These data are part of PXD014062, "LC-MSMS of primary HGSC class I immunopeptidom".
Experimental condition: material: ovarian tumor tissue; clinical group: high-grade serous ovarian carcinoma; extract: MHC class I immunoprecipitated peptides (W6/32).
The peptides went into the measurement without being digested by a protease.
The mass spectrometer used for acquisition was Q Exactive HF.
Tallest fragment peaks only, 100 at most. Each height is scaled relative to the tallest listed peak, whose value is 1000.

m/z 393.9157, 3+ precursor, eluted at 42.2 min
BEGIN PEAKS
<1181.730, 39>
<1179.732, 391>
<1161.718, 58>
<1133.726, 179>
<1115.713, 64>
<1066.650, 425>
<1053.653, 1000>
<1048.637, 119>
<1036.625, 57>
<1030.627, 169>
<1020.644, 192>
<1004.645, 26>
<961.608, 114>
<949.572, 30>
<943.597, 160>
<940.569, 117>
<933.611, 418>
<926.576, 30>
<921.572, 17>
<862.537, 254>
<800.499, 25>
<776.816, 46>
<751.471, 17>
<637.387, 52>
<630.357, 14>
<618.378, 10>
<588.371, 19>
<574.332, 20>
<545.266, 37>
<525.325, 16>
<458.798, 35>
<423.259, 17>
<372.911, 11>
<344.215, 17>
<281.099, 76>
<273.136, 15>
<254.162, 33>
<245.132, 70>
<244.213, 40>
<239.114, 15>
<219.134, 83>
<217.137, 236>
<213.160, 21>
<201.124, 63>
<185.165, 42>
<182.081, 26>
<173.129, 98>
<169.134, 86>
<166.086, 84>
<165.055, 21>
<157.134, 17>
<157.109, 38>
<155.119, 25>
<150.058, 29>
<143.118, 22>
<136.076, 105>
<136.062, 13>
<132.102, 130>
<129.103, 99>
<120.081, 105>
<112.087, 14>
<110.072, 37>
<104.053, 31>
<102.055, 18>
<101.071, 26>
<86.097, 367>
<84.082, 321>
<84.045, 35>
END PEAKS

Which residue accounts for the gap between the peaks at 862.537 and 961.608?
Observed 99.071, residue mass 99.068, matched to valine (V).

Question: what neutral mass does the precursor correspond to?
1178.725 Da, i.e. (m/z − 1.00728) × 3.

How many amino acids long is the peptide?
It contains 10 residues.

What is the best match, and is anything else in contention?
RPLNRPKVSL
Estimated confidence: 99%

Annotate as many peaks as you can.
{"84.082": "immonium K-NH3", "86.097": "immonium L/I", "112.087": "immonium R-NH3", "132.102": "y1+", "201.124": "y2-H2O+", "219.134": "y2+", "254.162": "b2+", "423.259": "b7-NH3++", "637.387": "b5+", "862.537": "b7+", "926.576": "y8+", "933.611": "a8+", "943.597": "b8-H2O+", "961.608": "b8+", "1020.644": "a9+", "1030.627": "b9-H2O+", "1048.637": "b9+", "1179.732": "prec+"}